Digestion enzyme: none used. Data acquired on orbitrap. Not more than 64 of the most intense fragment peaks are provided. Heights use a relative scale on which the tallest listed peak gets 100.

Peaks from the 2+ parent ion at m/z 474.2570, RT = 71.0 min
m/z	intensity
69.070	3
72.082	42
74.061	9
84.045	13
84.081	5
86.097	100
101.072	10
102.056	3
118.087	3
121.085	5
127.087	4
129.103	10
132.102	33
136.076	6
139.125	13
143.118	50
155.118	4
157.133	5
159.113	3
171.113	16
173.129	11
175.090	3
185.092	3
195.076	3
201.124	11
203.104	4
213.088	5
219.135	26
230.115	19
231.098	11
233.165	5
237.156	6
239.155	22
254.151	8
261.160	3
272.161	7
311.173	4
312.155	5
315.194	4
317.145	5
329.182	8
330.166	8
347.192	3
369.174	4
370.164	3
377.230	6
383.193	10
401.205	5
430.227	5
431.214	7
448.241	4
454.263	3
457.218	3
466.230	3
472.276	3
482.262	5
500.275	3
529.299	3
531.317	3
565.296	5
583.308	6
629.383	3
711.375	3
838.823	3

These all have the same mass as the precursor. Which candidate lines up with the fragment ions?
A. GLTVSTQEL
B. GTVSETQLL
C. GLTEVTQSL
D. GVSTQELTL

C, that is, GLTEVTQSL.

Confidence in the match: high, 99%
Ion assignments: immonium V = 72.082 | immonium T = 74.061 | immonium E-H2O = 84.045 | immonium L/I = 86.097 | immonium Q = 101.072 | immonium E = 102.056 | y(1) = 132.102 | a(2) = 143.118 | b(2) = 171.113 | y(2)-H2O = 201.124 | int TE-CO = 203.104 | int TE-H2O = 213.088 | y(2) = 219.135 | int TQ = 230.115 | int TE = 231.098 | b(3)-H2O = 254.151 | b(3) = 272.161 | int TQS = 317.145 | y(3)-H2O = 329.182 | y(3)-NH3 = 330.166 | y(3) = 347.192 | b(4)-H2O = 383.193 | b(4) = 401.205 | y(4)-H2O = 430.227 | y(4)-NH3 = 431.214 | y(4) = 448.241 | a(5) = 472.276 | b(5)-H2O = 482.262 | b(5) = 500.275 | y(5)-H2O = 529.299 | b(6)-H2O = 583.308 | b(7)-H2O = 711.375